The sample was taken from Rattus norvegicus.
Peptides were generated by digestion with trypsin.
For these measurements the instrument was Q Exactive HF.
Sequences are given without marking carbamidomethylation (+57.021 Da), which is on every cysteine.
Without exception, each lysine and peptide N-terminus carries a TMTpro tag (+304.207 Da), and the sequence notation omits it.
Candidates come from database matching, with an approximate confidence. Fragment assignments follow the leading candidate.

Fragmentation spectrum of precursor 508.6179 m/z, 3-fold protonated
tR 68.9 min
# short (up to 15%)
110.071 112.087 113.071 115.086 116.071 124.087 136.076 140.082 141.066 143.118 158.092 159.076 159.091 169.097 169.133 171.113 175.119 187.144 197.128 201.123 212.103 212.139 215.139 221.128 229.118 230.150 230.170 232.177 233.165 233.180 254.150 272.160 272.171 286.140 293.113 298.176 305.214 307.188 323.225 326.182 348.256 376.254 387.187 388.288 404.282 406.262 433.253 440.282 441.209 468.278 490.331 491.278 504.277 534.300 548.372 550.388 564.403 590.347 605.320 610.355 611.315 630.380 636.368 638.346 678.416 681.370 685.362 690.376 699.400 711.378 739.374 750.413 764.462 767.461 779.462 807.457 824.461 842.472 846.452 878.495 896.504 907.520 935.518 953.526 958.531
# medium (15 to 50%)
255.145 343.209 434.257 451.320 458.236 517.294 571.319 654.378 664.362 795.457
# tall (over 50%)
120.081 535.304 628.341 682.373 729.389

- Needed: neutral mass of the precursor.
  M = (m/z − 1.00728) × 3 = 1522.832 Da.

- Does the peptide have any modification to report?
  No reportable modification.

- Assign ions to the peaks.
  175.119 = y1, 272.171 = y2, 343.209 = y3, 458.236 = y4, 571.319 = y5, 628.341 = y6, 729.389 = y7, 842.472 = y8, 434.257 = b1, 535.304 = b2, 682.373 = b3, 795.457 = b4, 896.504 = b5, 953.526 = b6, 158.092 = y1-NH3, 255.145 = y2-NH3, 326.182 = y3-NH3, 441.209 = y4-NH3, 611.315 = y6-NH3, 711.378 = y7-H2O, 824.461 = y8-H2O, 517.294 = b2-H2O, 664.362 = b3-H2O, 878.495 = b5-H2O, 935.518 = b6-H2O, 406.262 = a1, 654.378 = a3, 767.461 = a4, 141.066 = int TG-H2O, 143.118 = int GL-CO, 159.076 = int TG, 169.097 = int AP, 171.113 = int GL, 187.144 = int IT-CO, 197.128 = int IT-H2O, 201.123 = int LD-CO, 215.139 = int IT, 229.118 = int LD, 254.150 = int ITG-H2O, 272.160 = int ITG, 286.140 = int GLD, 387.187 = int TGLD, 112.087 = immonium R-NH3, 120.081 = immonium F, 305.214 = tag ion

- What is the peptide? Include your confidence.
  ETFITGLDAPR
Conf.: firm, 99%